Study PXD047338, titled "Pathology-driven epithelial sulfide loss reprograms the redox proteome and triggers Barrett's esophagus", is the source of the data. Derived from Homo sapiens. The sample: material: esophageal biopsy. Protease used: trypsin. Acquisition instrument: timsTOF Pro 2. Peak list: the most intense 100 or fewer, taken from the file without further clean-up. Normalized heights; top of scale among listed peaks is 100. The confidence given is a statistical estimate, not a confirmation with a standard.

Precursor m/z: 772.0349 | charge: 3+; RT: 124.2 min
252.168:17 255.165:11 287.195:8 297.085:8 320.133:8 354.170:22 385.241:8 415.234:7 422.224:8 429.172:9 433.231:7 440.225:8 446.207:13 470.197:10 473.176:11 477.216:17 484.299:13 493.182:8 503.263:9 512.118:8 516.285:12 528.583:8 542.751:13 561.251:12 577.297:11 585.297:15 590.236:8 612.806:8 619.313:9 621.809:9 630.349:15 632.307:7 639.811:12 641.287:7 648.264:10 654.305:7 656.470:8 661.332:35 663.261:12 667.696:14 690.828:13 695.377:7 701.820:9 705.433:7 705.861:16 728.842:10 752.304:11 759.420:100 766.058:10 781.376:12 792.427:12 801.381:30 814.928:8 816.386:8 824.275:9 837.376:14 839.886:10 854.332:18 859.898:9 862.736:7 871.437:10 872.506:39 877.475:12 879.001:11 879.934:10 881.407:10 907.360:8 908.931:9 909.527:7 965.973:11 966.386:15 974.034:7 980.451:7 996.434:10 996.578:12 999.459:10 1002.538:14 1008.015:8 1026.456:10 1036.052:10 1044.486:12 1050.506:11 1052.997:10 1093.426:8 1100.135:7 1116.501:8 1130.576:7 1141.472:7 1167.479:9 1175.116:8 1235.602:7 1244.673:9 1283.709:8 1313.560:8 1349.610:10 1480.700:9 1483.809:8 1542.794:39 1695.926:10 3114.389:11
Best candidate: ATFLDAW(+31.99)EAM(+15.99)EELVDEGLVK, 0.40; something unlisted, 0.60
Precursor neutral mass: 2313.083 Da
Peak assignments: y7 = 759.420; y8 = 872.506; y10 = 1130.576; b6 = 619.313; b7 = 837.376; b11 = 1313.560; y14-NH3²⁺ = 839.886; b4-H2O = 415.234